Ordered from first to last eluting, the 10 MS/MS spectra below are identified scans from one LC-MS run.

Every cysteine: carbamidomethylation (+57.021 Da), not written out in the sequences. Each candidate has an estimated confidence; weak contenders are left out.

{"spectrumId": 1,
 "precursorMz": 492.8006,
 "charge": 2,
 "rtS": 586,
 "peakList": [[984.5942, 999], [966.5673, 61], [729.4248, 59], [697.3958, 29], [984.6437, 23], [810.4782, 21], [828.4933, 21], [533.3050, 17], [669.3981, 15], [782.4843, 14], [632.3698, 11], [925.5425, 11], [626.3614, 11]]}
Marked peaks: 533.3050 y5, 632.3698 y6, 729.4248 y7, 828.4933 y8, 626.3614 b6, 697.3958 b7, 810.4782 b8, 782.4843 a8, 984.5942 parent
Sequence: RVPVSSALR (prob. 90%)
Source protein: Magnesium transport protein CorA (Amuc_1204, B2URE4); Taxon: Akkermansia muciniphila; Neutral mass: 983.587 Da; Order not fixed by the main ion series: none

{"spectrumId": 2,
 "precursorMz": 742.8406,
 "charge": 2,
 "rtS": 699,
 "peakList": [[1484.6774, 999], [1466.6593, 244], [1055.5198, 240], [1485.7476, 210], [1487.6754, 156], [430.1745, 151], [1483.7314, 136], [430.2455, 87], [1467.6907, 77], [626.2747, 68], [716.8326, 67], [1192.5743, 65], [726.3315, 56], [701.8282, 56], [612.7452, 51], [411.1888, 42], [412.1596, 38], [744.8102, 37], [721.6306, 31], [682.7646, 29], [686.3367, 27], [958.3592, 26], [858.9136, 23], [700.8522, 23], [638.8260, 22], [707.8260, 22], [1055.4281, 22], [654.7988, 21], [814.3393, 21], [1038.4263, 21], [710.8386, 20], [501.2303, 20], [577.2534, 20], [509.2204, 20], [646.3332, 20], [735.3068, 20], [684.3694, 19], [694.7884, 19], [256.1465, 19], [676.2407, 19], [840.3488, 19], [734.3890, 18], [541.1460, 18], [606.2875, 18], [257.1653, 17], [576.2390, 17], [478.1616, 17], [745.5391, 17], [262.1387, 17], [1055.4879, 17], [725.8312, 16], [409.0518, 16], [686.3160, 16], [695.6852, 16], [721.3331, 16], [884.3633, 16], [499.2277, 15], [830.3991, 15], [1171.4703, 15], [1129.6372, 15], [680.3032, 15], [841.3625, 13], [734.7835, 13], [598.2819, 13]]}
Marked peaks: 430.2455 y3, 1055.5198 y9, 1192.5743 y10, 430.1745 b3, 840.3488 b7, 1055.4281 b9, 412.1596 b3-H2O, 509.2204 b4-H2O, 1038.4263 b9-NH3, 1484.6774 parent
Sequence: EYHPPTDSQPWK (prob. 90%)
Source protein: Serine/threonine protein kinase (Amuc_0078, B2ULD4); Taxon: Akkermansia muciniphila; Neutral mass: 1483.667 Da; Order not fixed by the main ion series: E1-Y2, P4-D7, S8-Q9, P10-K12

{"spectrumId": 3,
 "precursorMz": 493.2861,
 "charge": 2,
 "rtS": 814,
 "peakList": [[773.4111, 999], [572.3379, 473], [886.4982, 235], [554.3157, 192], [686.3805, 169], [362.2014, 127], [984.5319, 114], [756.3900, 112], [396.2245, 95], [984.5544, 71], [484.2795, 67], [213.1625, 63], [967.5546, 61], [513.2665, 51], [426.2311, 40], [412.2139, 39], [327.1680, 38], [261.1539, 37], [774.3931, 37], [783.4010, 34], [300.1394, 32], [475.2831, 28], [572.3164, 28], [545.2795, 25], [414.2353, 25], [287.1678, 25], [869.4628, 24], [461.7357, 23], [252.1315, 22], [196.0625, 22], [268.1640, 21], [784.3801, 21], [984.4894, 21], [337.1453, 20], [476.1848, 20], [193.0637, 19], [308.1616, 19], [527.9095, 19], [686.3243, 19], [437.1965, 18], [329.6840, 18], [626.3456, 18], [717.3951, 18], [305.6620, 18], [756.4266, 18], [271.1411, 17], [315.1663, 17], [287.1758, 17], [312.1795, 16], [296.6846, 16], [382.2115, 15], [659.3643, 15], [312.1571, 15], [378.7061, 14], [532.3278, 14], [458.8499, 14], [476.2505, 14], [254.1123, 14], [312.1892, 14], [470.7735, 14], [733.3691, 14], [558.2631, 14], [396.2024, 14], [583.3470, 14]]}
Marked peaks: 261.1539 y2, 362.2014 y3, 475.2831 y4, 572.3379 y5, 686.3805 y6, 773.4111 y7, 886.4982 y8, 213.1625 b2, 414.2353 b4, 756.3900 y7-NH3, 869.4628 y8-NH3, 396.2245 b4-H2O, 484.2795 parent-H2O++, 312.1892 int(PLT), 315.1663 int(LSN), 412.2139 int(LSNP), 426.2311 int(NPLT)
Sequence: VLSNPLTNK (prob. 99%)
Source protein: Multifunctional fusion protein (secD, B2UL50); Taxon: Akkermansia muciniphila; Neutral mass: 984.558 Da; Order not fixed by the main ion series: N8-K9

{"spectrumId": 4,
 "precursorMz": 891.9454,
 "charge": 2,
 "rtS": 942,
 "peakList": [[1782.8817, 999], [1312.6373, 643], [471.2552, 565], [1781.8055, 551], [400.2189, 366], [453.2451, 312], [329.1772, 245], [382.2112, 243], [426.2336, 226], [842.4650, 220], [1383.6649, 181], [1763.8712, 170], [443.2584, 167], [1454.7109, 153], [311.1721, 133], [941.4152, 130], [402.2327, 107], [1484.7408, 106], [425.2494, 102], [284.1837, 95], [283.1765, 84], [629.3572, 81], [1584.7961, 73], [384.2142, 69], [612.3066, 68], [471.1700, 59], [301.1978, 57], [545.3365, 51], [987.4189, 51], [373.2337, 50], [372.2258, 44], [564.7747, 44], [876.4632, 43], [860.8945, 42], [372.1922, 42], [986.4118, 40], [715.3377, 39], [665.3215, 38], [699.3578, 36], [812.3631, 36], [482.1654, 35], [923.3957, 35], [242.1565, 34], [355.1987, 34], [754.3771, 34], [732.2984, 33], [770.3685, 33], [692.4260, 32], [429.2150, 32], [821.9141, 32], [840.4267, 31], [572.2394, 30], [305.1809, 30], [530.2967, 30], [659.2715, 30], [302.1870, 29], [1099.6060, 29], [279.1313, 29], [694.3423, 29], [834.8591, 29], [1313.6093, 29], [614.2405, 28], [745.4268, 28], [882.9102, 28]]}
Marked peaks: 545.3365 y5, 745.4268 y7, 842.4650 y8, 1312.6373 y12, 1383.6649 y13, 1454.7109 y14, 329.1772 b4, 400.2189 b5, 471.2552 b6, 812.3631 b9, 941.4152 b10, 311.1721 b4-H2O, 382.2112 b5-H2O, 453.2451 b6-H2O, 665.3215 b8-H2O, 923.3957 b10-H2O, 443.2584 a6, 1782.8817 parent, 471.1700 int(PDEE)
Sequence: AASVAAPDEEPAEGISLR (prob. 90%)
Source protein: Uncharacterized protein (Amuc_0349, B2UMY2); Taxon: Akkermansia muciniphila; Neutral mass: 1781.876 Da; Order not fixed by the main ion series: A1-V4, P7-E9, A12-E13, G14-R18

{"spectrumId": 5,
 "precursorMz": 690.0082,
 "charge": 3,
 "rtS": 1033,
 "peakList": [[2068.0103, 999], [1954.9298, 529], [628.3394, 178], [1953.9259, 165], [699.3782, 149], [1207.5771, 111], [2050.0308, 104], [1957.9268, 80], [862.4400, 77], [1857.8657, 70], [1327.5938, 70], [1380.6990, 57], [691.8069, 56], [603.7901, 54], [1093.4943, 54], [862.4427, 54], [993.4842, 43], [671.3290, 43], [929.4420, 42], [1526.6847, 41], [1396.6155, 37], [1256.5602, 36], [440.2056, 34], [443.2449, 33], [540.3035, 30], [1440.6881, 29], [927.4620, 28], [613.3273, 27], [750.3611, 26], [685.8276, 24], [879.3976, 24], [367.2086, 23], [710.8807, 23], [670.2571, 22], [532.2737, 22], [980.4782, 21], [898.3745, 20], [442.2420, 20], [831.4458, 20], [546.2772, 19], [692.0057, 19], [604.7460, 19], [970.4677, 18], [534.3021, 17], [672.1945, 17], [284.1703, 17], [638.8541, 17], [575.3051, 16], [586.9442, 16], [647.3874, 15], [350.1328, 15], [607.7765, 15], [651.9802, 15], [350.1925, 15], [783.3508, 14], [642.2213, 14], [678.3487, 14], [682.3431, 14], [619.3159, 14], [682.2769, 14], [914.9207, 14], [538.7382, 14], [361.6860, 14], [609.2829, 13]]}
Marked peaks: 284.1703 y2, 442.2420 y4, 628.3394 y6, 699.3782 y7, 350.1925 y7++, 862.4427 y8, 586.9442 y16+++, 1857.8657 y17, 929.4420 y17++, 1954.9298 y18, 546.2772 b10++, 603.7901 b11++, 1440.6881 b13, 682.3431 y7-NH3, 2068.0103 parent, 350.1328 int(DYA), 619.3159 int(PVDLHG)
Sequence: IPVDLHGMEVDYASVSAHK (prob. 90%)
Source protein: cysteine desulfurase (Amuc_0470, B2UNT8); Taxon: Akkermansia muciniphila; Neutral mass: 2067.003 Da; Order not fixed by the main ion series: D4-V10, S14-V15, S16-A17, H18-K19

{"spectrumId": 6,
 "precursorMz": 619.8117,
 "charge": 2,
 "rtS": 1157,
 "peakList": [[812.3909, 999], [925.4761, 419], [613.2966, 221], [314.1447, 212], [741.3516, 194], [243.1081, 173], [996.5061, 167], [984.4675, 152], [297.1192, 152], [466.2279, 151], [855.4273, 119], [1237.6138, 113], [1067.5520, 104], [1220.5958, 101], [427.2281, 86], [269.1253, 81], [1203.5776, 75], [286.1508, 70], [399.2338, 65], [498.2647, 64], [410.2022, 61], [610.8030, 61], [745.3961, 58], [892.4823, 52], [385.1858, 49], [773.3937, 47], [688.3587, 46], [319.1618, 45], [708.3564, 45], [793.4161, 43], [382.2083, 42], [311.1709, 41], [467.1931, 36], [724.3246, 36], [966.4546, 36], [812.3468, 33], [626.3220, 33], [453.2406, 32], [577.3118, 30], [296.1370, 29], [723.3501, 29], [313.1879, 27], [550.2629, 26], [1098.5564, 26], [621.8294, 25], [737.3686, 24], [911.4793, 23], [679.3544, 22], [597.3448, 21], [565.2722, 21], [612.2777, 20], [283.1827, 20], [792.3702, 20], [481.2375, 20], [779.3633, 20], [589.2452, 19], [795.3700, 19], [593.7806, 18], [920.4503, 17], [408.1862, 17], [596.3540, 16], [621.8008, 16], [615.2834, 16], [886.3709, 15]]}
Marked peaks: 319.1618 y3, 466.2279 y4, 613.2966 y5, 741.3516 y6, 812.3909 y7, 925.4761 y8, 996.5061 y9, 1067.5520 y10, 243.1081 b3, 314.1447 b4, 427.2281 b5, 498.2647 b6, 626.3220 b7, 773.3937 b8, 920.4503 b9, 723.3501 y6-H2O, 724.3246 y6-NH3, 795.3700 y7-NH3, 296.1370 b4-H2O, 297.1192 b4-NH3, 410.2022 b5-NH3, 481.2375 b6-NH3, 286.1508 a4, 399.2338 a5, 745.3961 a8, 610.8030 parent-H2O++, 313.1879 int(IAQ), 467.1931 int(FFGD)
Sequence: GNAAIAQFFGDK (prob. 99%)
Source protein: Alanine--tRNA ligase (alaS, B2UKT4); Taxon: Akkermansia muciniphila; Neutral mass: 1237.609 Da; Order not fixed by the main ion series: G1-N2, G10-K12

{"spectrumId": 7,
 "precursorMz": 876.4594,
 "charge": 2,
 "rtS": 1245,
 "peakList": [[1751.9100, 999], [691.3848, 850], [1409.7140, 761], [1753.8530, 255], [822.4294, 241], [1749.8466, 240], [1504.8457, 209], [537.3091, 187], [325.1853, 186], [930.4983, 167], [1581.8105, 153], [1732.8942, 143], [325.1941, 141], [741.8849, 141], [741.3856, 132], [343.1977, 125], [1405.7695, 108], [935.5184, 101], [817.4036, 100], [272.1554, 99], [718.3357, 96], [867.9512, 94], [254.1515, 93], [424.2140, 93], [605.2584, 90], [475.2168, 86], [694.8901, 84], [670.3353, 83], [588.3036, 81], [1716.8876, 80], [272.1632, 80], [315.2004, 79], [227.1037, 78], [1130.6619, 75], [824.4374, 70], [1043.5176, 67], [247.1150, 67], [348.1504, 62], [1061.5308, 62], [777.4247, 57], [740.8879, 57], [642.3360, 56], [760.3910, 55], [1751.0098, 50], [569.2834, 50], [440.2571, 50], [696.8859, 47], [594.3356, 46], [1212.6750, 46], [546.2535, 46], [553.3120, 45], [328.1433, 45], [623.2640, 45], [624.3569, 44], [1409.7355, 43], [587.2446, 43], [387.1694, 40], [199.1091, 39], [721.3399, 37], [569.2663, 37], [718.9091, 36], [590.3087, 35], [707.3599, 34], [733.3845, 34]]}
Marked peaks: 537.3091 y5, 594.3356 y6, 691.3848 y7, 822.4294 y8, 935.5184 y9, 740.8879 y14++, 1581.8105 y15, 272.1632 b3, 343.1977 b4, 440.2571 b5, 569.2834 b6, 670.3353 b7, 817.4036 b8, 930.4983 b9, 1061.5308 b10, 1409.7140 b14, 254.1515 b3-H2O, 325.1853 b4-H2O, 1043.5176 b10-H2O, 315.2004 a4, 867.9512 parent-NH3++, 1751.9100 parent, 199.1091 int(PE-CO), 227.1037 int(PE), 475.2168 int(PETF), 588.3036 int(PETFI)
Sequence: GITAPETFIMPGPPPAR (prob. 99%)
Source protein: Lipolytic protein G-D-S-L family (Amuc_1022, B2UQW3); Taxon: Akkermansia muciniphila; Neutral mass: 1750.904 Da; Order not fixed by the main ion series: G1-I2, P15-R17

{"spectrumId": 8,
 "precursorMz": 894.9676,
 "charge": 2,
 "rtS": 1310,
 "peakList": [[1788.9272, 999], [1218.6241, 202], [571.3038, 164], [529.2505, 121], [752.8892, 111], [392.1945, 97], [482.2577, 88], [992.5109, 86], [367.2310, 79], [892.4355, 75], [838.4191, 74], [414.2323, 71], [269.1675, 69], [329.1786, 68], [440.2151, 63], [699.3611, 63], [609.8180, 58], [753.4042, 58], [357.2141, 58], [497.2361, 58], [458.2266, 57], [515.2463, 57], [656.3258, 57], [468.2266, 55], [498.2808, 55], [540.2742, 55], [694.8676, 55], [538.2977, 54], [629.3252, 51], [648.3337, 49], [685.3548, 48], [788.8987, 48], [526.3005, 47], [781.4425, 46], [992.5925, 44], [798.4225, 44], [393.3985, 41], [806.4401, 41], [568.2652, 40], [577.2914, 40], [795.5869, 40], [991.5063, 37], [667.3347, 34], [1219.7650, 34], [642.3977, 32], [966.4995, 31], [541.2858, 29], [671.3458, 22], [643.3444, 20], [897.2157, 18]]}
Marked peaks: 392.1945 y4, 529.2505 y5, 892.4355 y8, 991.5063 y9, 1218.6241 y12, 609.8180 y12++, 694.8676 y14++, 838.4191 y17++, 458.2266 b5, 571.3038 b6, 699.3611 b8, 798.4225 b9, 440.2151 b5-H2O, 1788.9272 parent, 357.2141 int(AVVS)
Sequence: LTADGIGAVVSYIHMGGK (prob. 99%)
Source protein: Elongation factor Ts (tsf, B2UPX5); Taxon: Akkermansia muciniphila; Neutral mass: 1787.921 Da; Order not fixed by the main ion series: T2-D4, G7-A8, S11-I13, M15-K18

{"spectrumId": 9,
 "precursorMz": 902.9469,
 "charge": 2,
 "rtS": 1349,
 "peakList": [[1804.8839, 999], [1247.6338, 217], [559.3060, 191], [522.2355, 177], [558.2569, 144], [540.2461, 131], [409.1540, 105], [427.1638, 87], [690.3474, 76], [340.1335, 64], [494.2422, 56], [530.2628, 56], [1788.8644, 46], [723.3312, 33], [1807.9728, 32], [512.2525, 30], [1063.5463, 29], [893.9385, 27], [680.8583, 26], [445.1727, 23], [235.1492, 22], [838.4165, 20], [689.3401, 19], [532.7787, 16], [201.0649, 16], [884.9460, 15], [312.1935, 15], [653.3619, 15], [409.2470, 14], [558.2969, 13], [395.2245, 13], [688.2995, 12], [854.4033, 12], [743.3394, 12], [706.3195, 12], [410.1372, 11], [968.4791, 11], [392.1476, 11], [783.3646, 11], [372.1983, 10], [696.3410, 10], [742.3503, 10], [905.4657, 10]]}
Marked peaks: 559.3060 y5, 690.3474 y6, 1063.5463 y9, 1247.6338 y11, 680.8583 y12++, 838.4165 y15++, 445.1727 b4, 558.2569 b5, 340.1335 b3-H2O, 427.1638 b4-H2O, 540.2461 b5-H2O, 530.2628 a5, 893.9385 parent-H2O++, 1804.8839 parent, 395.2245 int(LPSP)
Sequence: EPMSLPSPIYMPIDSK (prob. 90%)
Source protein: Uncharacterized protein (Amuc_0174, B2ULX4); Taxon: Akkermansia muciniphila; Neutral mass: 1803.879 Da; Order not fixed by the main ion series: P2-S4, P6-S7, P8-Y10, P12-K16

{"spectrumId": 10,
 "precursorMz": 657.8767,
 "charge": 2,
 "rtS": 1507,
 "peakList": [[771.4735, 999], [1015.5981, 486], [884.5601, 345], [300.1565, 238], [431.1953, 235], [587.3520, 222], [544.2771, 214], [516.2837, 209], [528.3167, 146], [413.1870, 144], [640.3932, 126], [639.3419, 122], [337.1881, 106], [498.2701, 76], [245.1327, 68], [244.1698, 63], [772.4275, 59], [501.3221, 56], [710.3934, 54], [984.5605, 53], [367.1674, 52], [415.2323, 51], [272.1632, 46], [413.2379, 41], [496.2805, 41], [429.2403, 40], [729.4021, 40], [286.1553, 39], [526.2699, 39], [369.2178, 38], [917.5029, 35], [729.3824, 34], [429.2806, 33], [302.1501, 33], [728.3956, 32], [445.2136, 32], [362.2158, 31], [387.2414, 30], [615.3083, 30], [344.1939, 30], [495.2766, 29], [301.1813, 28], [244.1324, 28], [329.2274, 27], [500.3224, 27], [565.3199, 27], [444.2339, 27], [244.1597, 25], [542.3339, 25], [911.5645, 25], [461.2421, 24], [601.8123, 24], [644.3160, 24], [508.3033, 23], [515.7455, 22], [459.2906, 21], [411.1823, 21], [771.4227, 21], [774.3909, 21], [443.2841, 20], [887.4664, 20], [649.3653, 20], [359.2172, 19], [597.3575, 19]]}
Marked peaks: 244.1698 y2, 587.3520 y5, 771.4735 y7, 884.5601 y8, 1015.5981 y9, 508.3033 y9++, 300.1565 b3, 431.1953 b4, 544.2771 b5, 728.3956 b7, 413.1870 b4-H2O, 526.2699 b5-H2O, 639.3419 b6-H2O, 710.3934 b7-H2O, 272.1632 a3, 516.2837 a5, 649.3653 parent-NH3++, 245.1327 int(IM), 302.1501 int(GIM), 344.1939 int(PFV), 415.2323 int(APFV)
Sequence: EGIMIIAPFVPK (prob. 90%)
Source protein: Alkyl sulfatase and related hydrolase-like protein (Amuc_2022, B2UP61); Taxon: Akkermansia muciniphila; Neutral mass: 1313.739 Da; Order not fixed by the main ion series: E1-I3, I6-A7, P8-V10, P11-K12

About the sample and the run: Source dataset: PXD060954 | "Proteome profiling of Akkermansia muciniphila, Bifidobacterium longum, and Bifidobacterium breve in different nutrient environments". Organism: Akkermansia muciniphila ATCC BAA-835. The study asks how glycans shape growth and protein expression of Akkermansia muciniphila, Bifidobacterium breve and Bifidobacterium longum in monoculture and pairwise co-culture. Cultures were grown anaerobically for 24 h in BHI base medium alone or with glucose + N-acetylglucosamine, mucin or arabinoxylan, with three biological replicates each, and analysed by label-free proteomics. Conditions of this sample: strain: ATCC BAA-835; treatment: monoculture; medium: BHI base medium; material: cell pellet; time: 24 h. The digestion used trypsin. Instrument | timsTOF Pro.